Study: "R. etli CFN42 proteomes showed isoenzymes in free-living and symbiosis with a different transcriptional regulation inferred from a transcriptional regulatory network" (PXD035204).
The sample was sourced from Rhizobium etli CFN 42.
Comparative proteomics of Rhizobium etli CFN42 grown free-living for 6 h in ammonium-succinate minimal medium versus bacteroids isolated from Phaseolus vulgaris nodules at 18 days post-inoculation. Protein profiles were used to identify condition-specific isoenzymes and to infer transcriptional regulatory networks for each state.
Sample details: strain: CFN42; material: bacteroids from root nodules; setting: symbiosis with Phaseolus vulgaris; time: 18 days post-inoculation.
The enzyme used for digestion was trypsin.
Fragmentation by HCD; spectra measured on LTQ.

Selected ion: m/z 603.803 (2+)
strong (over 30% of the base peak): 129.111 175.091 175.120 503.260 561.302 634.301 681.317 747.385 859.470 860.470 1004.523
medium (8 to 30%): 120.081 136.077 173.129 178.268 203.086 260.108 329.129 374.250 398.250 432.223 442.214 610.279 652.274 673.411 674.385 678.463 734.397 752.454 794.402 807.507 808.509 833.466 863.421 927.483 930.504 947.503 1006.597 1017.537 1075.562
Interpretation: MAGSLIMAAADR - firm, 99%
Formula: C49H87N15O16S2 | Theoretical neutral mass: 1205.5897 Da | Bond coverage: 9 of 11 | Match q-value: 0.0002 | Source protein: Methylenetetrahydrofolate--tRNA-(uracil-5-)-methyltransferase TrmFO (trmFO, Q2K957) | Residues: 80-91 | Stretches of unproven order: A9-D11
Peak labels: 175.12 y1, 432.22 y4, 503.26 y5, 634.30 y6, 747.39 y7, 860.47 y8, 947.50 y9, 1004.52 y10, 1075.56 y11, 203.09 b2, 260.11 b3, 329.13 b4-H2O, 442.21 b5-H2O, 175.09 a2
Another precursor seems to contribute: HGVVC[Carbamidomethyl]GALSAGQLSELGR/3 at m/z 604.31, with 561.30 y5, 610.28 b6, 674.39 y6, 681.32 b7, 794.40 b8, 859.47 y8, 930.50 y9, 1017.54 y10